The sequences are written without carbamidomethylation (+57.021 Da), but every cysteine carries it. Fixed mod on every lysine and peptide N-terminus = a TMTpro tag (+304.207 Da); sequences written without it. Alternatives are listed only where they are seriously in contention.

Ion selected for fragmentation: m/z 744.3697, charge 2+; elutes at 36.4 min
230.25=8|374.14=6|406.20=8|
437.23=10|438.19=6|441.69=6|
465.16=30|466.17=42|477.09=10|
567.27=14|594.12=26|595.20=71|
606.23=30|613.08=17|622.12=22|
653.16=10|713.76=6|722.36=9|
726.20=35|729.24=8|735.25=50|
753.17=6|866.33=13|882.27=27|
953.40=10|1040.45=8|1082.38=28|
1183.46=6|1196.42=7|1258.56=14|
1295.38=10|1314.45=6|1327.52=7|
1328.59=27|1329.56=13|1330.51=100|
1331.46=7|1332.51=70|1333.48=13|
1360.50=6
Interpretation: TSEMEASSSVR
Posterior probability: 99%
Calculated monoisotopic mass: 1486.7258 Da
Matched intensity: 27%
Protein match: Titin (TTN, Q8WZ42)
Location: 33429-33439
Taxon: Homo sapiens
Residues whose order the peaks leave open: S2-E3, S8-R11
Identified fragments:
m/z 406.20: b1
m/z 465.16: a2
m/z 594.12: a3
m/z 606.23: y6
m/z 622.12: b3
m/z 753.17: b4
m/z 866.33: y8
m/z 882.27: b5
m/z 953.40: b6
m/z 1040.45: b7
m/z 1082.38: y10
m/z 1196.42: b9-18

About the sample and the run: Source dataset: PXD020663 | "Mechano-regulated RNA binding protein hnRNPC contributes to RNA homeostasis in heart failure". The biological source of the sample is Homo sapiens. Cleaved with trypsin. MS2 spectra: CID, acquired on Orbitrap Fusion Lumos. The fragment scans are low resolution (about ±0.5 m/z).